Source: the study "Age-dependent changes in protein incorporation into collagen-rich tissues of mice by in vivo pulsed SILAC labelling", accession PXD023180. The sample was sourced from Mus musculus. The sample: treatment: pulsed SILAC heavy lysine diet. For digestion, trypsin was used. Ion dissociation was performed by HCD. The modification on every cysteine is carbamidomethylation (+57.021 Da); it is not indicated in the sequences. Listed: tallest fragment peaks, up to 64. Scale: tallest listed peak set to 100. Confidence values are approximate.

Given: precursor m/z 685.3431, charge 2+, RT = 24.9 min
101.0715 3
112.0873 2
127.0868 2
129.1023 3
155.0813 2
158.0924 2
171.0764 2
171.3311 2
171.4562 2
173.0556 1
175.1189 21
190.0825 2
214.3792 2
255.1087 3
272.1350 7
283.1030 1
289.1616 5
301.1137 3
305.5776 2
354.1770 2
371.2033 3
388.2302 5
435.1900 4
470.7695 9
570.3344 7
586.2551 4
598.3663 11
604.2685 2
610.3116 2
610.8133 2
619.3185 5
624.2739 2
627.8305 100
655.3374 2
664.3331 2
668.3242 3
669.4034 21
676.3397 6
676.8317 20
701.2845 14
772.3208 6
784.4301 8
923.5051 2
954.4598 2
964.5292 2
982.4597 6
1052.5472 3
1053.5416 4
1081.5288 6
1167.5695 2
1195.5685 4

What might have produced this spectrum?
DGQERDAPIVNR
Confidence in the match: very high

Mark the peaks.
mz,ion
101.0715,imm Q
112.0873,imm R-NH3
158.0924,y1-NH3
173.0556,b2
175.1189,y1
272.1350,y2-NH3
283.1030,b3-H2O
289.1616,y2
301.1137,b3
371.2033,y3-NH3
388.2302,y3
435.1900,b8^2
470.7695,y8^2
586.2551,b5
598.3663,y5
619.3185,y11-NH3^2
627.8305,y11^2
669.4034,y6
676.3397,prec-H2O^2
676.8317,prec-NH3^2
701.2845,b6
772.3208,b7
784.4301,y7
923.5051,y8-NH3
954.4598,a9
982.4597,b9
1052.5472,y9-NH3
1053.5416,y9-NH3 M+1
1081.5288,b10
1167.5695,a11
1195.5685,b11

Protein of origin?
Fibronectin (Fn1, P11276), residues 1157 to 1168.